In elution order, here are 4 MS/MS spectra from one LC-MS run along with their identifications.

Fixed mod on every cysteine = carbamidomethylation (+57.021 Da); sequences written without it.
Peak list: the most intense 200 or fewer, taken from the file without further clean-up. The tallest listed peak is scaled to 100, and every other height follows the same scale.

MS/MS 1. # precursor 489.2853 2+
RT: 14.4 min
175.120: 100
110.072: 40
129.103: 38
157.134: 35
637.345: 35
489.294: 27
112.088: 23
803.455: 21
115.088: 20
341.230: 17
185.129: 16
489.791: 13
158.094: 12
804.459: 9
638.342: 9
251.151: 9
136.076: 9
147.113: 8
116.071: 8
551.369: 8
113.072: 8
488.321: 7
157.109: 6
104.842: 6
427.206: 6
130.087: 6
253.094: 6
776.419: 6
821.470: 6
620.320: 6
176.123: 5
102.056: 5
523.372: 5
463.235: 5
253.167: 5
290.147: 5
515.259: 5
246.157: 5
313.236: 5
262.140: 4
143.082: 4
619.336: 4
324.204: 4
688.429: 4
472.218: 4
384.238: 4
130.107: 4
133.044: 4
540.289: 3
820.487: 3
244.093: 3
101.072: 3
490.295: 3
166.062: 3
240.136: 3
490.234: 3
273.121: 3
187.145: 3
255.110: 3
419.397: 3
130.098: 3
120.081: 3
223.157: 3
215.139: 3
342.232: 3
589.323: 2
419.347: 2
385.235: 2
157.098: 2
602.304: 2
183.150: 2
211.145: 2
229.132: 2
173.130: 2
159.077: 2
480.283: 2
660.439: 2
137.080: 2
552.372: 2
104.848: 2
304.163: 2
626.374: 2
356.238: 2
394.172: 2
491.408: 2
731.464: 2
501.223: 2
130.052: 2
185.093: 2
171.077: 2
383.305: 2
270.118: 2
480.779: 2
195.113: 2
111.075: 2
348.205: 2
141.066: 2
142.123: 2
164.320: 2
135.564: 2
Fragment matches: 175.120 y1, 290.147 y2, 427.206 y3, 540.289 y4, 637.345 y5, 185.129 b2, 341.230 b3, 551.369 b5, 688.429 b6, 803.455 b7, 157.109 y1-H2O, 158.094 y1-NH3, 273.121 y2-NH3, 619.336 y5-H2O, 620.320 y5-NH3, 776.419 y6-NH3, 324.204 b3-NH3, 157.134 a2, 313.236 a3, 523.372 a5, 480.283 precursor-H2O 2+, 183.150 int PL-CO, 211.145 int PL, 223.157 int LH-CO, 251.151 int LH, 253.094 int HD, 348.205 int PLH, 463.235 int PLHD, 110.072 Imm-H, 112.088 Imm-R-NH3, 111.075 Imm-H 13C, 176.123 y1 13C, 342.232 b3 13C, 552.372 b5 13C, 804.459 b7 13C
Suggested sequence: ALRPLHDR (prob. 99%)
Formula: C42H72N16O11 | Monoisotopic mass: 976.5566 Da | Bonds covered: 6 of 7 | Order not fixed by the main ion series: A1-L2

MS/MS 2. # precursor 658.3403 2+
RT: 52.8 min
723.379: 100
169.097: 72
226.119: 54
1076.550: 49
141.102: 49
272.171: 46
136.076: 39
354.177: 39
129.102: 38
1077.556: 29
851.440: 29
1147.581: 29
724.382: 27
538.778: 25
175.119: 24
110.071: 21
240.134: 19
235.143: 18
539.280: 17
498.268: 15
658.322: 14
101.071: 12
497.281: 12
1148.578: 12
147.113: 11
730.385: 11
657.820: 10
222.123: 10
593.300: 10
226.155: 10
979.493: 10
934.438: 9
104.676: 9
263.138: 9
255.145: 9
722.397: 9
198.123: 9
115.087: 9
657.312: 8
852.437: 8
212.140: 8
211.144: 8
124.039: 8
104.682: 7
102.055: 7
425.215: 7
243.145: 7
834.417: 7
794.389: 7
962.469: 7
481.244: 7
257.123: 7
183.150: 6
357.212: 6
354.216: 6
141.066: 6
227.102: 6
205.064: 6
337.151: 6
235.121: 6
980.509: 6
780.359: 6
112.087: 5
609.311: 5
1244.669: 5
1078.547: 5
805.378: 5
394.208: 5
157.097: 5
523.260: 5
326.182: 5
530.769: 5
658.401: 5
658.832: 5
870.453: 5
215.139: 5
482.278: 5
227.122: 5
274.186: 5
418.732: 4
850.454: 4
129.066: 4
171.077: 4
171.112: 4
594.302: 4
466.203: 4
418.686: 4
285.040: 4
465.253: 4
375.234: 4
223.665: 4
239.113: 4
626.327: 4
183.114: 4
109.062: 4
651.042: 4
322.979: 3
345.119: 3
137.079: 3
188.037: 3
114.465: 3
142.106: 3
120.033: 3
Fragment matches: 175.119 y1, 497.281 y5, 722.397 y7, 226.119 b2, 523.260 b5, 337.151 b3-H2O, 101.071 a1, 198.123 a2, 102.055 Imm-E, 112.087 Imm-R-NH3, 227.122 b2 13C
Suggested sequence: QPEAPAPQPPAGR (prob. 90%)
Formula: C57H90N18O18 | Monoisotopic mass: 1314.6680 Da | Bonds covered: 5 of 12 | Order not fixed by the main ion series: Q1-P2, E3-P5, P7-Q8, P9-G12

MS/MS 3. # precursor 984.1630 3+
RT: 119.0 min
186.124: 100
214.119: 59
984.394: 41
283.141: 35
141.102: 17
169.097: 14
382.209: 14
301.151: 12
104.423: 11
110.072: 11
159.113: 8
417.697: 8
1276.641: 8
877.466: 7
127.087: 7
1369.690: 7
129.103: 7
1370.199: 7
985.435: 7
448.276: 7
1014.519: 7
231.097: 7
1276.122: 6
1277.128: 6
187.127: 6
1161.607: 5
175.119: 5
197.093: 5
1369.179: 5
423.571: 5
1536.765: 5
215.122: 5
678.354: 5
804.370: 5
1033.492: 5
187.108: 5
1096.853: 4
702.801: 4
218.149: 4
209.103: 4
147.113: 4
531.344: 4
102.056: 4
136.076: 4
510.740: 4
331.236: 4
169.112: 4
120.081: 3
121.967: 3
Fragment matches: 147.113 y1, 448.276 y4, 678.354 y6, 877.466 y8, 1014.519 y9, 1276.122 y23 2+, 1369.179 y25 2+, 214.119 b2, 301.151 b3, 129.103 y1-H2O, 197.093 b2-NH3, 283.141 b3-H2O, 382.209 b4-H2O, 186.124 a2, 159.113 int VS-CO, 169.097 int VS-H2O, 187.108 int VS, 209.103 int HA, 231.097 int TE, 102.056 Imm-E, 110.072 Imm-H, 187.127 a2 13C, 215.122 b2 13C, 1369.690 y25 2+ 13C, 1370.199 y25 2+ 13C2
Suggested sequence: NVSVTETEAEQARPEPVVHAQTELTSK (prob. 90%)
Formula: C124H204N36O47 | Monoisotopic mass: 2949.4680 Da | Bonds covered: 8 of 26 | Order not fixed by the main ion series: N1-V2, T5-V18, A20-Q21, T22-E23, L24-S26

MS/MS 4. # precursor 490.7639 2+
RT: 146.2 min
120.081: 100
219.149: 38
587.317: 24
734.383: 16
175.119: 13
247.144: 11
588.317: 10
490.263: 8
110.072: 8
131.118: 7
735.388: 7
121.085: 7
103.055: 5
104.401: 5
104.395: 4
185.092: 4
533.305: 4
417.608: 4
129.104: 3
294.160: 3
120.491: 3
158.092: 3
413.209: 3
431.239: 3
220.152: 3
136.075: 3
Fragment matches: 175.119 y1, 587.317 y5, 294.160 y5 2+, 734.383 y6, 247.144 b2, 158.092 y1-NH3, 219.149 a2, 185.092 int PS, 120.081 Imm-F, 121.085 Imm-F 13C, 220.152 a2 13C, 588.317 y5 13C, 735.388 y6 13C
Suggested sequence: FVFPSVER (prob. 90%)
Formula: C47H69N11O12 | Monoisotopic mass: 979.5127 Da | Bonds covered: 3 of 7 | Order not fixed by the main ion series: F1-V2, P4-E7

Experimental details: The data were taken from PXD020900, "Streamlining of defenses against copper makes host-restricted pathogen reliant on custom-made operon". Organism of origin: Bordetella bronchiseptica. Conditions of this sample: material: cells; medium: Stainer-Scholte medium. The proteins were cleaved with trypsin. The data come from Q Exactive.